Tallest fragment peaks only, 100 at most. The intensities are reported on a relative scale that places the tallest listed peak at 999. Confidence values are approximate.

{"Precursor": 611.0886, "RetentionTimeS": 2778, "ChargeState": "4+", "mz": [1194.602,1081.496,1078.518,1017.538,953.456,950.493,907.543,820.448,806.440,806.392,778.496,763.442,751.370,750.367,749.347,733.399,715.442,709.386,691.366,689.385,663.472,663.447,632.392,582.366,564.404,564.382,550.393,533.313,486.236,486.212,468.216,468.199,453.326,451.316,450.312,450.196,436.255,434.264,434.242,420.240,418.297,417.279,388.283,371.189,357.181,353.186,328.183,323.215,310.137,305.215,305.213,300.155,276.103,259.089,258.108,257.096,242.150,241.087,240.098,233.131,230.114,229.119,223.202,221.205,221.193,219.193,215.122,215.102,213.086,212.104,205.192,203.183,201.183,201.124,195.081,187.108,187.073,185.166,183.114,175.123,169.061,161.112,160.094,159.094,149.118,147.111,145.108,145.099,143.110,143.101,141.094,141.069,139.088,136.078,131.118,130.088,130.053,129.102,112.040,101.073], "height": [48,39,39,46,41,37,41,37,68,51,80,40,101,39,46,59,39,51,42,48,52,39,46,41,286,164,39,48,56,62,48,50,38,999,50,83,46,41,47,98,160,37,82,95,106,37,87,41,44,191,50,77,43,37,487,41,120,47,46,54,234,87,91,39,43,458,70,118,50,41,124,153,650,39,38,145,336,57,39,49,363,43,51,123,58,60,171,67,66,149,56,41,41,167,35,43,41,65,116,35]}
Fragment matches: 169.06: b2-18; 187.07: b2; 230.11: a3; 240.10: b3-18; 242.15: internal-GAL; 258.11: b3; 300.16: internal-ALD; 305.21: tag ion; 353.19: b4-18; 371.19: b4; 451.32: y1; 468.22: b5-18; 486.21: b5; 564.40: y2; 663.47: y3; 709.39: internal-M[Oxidation]K[iTRAQ8plex]E; 778.50: y4; 907.54: y5
Candidates, best first:
#1 [Acetyl]-SGALDVLQM[Oxidation]K[iTRAQ8plex]EEDVLK[iTRAQ8plex], confident
Mods: acetylation on the N-terminus, oxidation on M9, an iTRAQ 8-plex tag on K10 and an iTRAQ 8-plex tag on K16 | Monoisotopic mass: 2440.3345 Da | Precursor error: -3.7 ppm | Intensity explained: 35% | Source protein: Small ribosomal subunit protein uS2 (RPSA, A0ABI7WWY9) | Location: 2-17

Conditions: This sample is of Felis catus origin. Recorded for this sample: time: 7 days post-infection. Enzymatic digestion was performed using trypsin. Instrument = TripleTOF 5600.